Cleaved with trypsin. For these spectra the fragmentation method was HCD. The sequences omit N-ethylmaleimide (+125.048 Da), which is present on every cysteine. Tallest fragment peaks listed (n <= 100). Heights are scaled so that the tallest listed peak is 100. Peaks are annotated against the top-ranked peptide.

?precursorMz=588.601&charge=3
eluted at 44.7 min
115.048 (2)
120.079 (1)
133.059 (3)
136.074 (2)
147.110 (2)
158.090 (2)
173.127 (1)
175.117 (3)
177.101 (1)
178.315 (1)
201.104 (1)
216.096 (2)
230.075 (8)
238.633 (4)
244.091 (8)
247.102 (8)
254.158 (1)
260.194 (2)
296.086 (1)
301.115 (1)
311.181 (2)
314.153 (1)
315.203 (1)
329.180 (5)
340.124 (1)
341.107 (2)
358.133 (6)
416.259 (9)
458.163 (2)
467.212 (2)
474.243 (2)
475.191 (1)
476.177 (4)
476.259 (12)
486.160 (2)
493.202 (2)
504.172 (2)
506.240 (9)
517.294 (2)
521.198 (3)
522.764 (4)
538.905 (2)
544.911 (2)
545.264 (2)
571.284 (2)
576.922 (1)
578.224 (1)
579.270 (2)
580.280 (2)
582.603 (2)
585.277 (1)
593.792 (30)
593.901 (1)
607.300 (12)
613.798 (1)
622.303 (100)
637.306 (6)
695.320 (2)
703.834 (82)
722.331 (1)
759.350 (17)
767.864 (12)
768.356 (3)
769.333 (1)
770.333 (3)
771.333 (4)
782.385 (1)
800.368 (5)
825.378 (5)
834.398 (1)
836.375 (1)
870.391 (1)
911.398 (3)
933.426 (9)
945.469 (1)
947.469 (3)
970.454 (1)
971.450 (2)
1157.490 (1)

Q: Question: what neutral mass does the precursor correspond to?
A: 1762.781 Da, obtained as 3 × (m/z − 1.00728).

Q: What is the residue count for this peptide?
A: It has 17 residues.

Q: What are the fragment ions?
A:
- y1 +R, 175.117
- y4 +PFG, 476.259
- y4^2+, 238.633
- y5 +M, 607.300
- y6 +D, 722.331
- y8 +GG, 836.375
- y9 +P, 933.426
- y9^2+, 467.212
- y10^2+ +R, 545.264
- y11^2+ +P, 593.792
- y12^2+ +G, 622.303
- y13^2+ +Y, 703.834
- y14^2+ +Q, 767.864
- y15^2+ +D, 825.378
- b2 +GG, 115.048
- b3 +D, 230.075
- b4 +Q, 358.133
- b5 +Y, 521.198
- b6 +G, 578.224
- b12, 1157.490
- y1-NH3, 158.090
- y11-NH3^2+, 585.277
- y12-NH3^2+, 613.798
- y13-NH3^2+, 695.320
- y14-NH3^2+, 759.350
- b4-H2O, 340.124
- b4-NH3, 341.107
- b5-NH3, 504.172
- b9-NH3, 911.398
- a5, 493.202
- precursor-H2O^3+, 582.603
- internal-DQ-CO, 216.096
- internal-DQ, 244.091
- internal-PR, 254.158
- internal-GDQ, 301.115
- internal-GPR, 311.181
- internal-YGPR, 474.243
- internal-PRPGGD, 580.280
- F immonium, 120.079
- Y immonium, 136.074

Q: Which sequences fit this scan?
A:
1. GGDQYGPRPGGDMPFGR (secure, 99%)

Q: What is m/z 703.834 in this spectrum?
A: The peak at m/z 703.834 comes from y13^2+, that is, the last 13 residues (YGPRPGGDMPFGR), charge 2+.

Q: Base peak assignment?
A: m/z 622.303 corresponds to y12^2+, i.e. the last 12 residues (GPRPGGDMPFGR), charge 2+.